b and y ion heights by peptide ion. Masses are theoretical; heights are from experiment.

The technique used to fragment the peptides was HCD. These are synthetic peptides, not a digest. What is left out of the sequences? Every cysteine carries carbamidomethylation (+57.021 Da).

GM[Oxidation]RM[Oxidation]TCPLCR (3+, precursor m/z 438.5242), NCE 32
175.119 8 y1
254.604 2 b4^2+
273.147 10 y4^2+
305.128 6 b5^2+
335.150 11 y2
361.165 3 b3
448.234 13 y3
508.201 4 b4
545.286 100 y4
555.254 3 y8^2+
609.248 6 b5
705.317 7 y5
769.279 2 b6

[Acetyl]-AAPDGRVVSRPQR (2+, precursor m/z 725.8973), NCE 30
175.119 9 y1
185.092 1 b2
400.230 10 y3
499.304 1 y8^2+
526.286 2 b10^2+
527.815 100 y9^2+
574.812 1 b11^2+
585.329 2 y10^2+
610.294 2 b6
633.855 5 y11^2+
638.841 60 b12^2+
643.363 1 y5
669.373 1 y12^2+
709.363 2 b7
841.500 2 y7
1051.564 1 b10
1276.676 1 b12

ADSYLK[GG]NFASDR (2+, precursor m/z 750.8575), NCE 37
175.119 39 y1
187.071 24 b2
274.103 34 b3
290.146 6 y2
377.178 24 y3
437.167 5 b4
448.215 33 y4
476.236 4 y7^2+
532.778 5 y8^2+
550.251 3 b5
595.283 37 y5
614.309 1 y9^2+
709.326 100 y6
792.389 2 b6
906.432 1 b7
951.464 88 y7
1064.548 47 y8
1227.612 8 y9
1314.644 5 y10
1429.671 1 y11

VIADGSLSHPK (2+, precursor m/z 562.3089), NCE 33
147.113 6 y1
213.160 39 b2
244.166 17 y2
284.197 3 b3
381.224 9 y3
399.224 1 b4
420.714 2 y8^2+
456.233 4 y9^2+
468.257 9 y4
512.775 3 y10^2+
581.341 5 y5
725.394 26 y7
840.421 29 y8
911.458 100 y9
1024.542 5 y10

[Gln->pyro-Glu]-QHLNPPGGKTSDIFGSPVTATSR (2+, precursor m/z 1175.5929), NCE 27
175.119 2 y1
249.098 4 b2
262.151 1 y2
362.182 5 b3
363.199 2 y3
434.236 2 y4
476.225 26 b4
535.283 3 y5
573.278 6 b5
727.352 2 b7
731.405 10 y7
818.437 2 y8
875.458 7 y9
889.458 2 y18^2+
912.469 2 b9
937.984 100 y19^2+
995.005 17 y20^2+
1013.516 1 b10
1022.527 7 y10
1051.547 5 y21^2+
1135.611 11 y11
1215.575 8 b12
1250.638 1 y12
1328.659 3 b13
1337.670 4 y13
1438.717 5 y14
1475.728 2 b14
1566.812 1 y15
1619.781 3 b16
1623.834 1 y16
1777.908 6 y18
1874.961 7 y19

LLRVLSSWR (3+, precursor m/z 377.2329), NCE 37
175.119 100 y1
192.142 7 b3^2+
224.619 1 y3^2+
227.175 8 b2
361.198 36 y2
383.277 99 b3
448.230 50 y3
452.262 29 y7^2+
482.345 34 b4
508.804 82 y8^2+
535.262 97 y4
595.429 6 b5
648.346 36 y5
747.415 36 y6

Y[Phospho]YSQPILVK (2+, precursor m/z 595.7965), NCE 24
147.113 23 y1
246.181 14 y2
359.265 17 y3
392.750 2 y7^2+
407.100 47 b2
472.349 2 y4
474.282 5 y8^2+
494.132 15 b3
569.402 86 y5
622.191 8 b4
697.461 14 y6
784.493 100 y7
832.328 3 b6
945.412 5 b7
947.556 5 y8
1044.480 8 b8

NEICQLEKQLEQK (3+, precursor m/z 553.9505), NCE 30
147.113 15 y1
244.093 31 b2
275.171 15 y2
357.177 4 b3
387.229 3 y6^2+
404.214 8 y3
508.293 12 y8^2+
517.298 8 y4
572.322 9 y9^2+
645.357 13 y5
652.337 100 y10^2+
693.340 3 b11^2+
708.879 88 y11^2+
773.401 22 y12^2+
902.494 12 y7
1015.578 10 y8
1143.637 3 y9

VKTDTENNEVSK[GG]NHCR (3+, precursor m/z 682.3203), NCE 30
228.171 19 b2
329.218 3 b3
335.150 5 y2
414.698 4 y5^2+
458.214 9 y6^2+
472.209 7 y3
507.749 7 y7^2+
516.236 4 b9^2+
586.251 6 y4
629.291 3 y9^2+
686.313 7 y10^2+
750.834 4 y11^2+
801.358 14 y12^2+
858.871 19 y13^2+
909.395 100 y14^2+
915.421 16 y6
973.443 4 y15^2+
1014.490 13 y7

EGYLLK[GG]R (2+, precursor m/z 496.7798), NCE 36
175.119 34 y1
187.071 11 b2
322.216 2 y4^2+
350.135 8 b3
417.257 46 y2
530.341 100 y3
643.425 72 y4
806.488 14 y5
863.510 12 y6

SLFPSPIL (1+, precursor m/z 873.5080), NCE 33
201.123 16 b2
245.186 6 y2
342.239 100 y3
348.192 12 b3
429.271 16 y4
445.245 4 b4
526.324 47 y5
532.277 2 b5
629.329 1 b6
673.392 14 y6
742.413 1 b7

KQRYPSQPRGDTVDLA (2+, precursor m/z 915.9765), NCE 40
203.139 7 y2
257.161 8 b2
413.262 41 b3
571.315 15 b9^2+
576.325 16 b4
599.826 5 b10^2+
657.339 76 b11^2+
673.378 3 b5
690.330 5 y7
707.863 5 b12^2+
757.397 9 b13^2+
760.410 7 b6
787.900 5 y14^2+
814.911 100 b14^2+
846.432 1 y8
851.929 3 y15^2+
871.453 13 b15^2+
888.469 33 b7
943.484 12 y9
985.521 3 b8
1071.543 3 y10
1158.575 4 y11
1255.628 21 y12
1418.691 4 y13

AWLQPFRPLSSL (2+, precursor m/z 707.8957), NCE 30
132.102 1 y1
219.134 4 y2
258.124 69 b2
306.166 1 y3
371.208 18 b3
458.766 5 y8^2+
499.266 3 b4
516.303 5 y5
672.404 3 y6
819.472 3 y7
899.489 6 b7
916.525 100 y8
1044.584 19 y9
1109.625 2 b9
1157.668 16 y10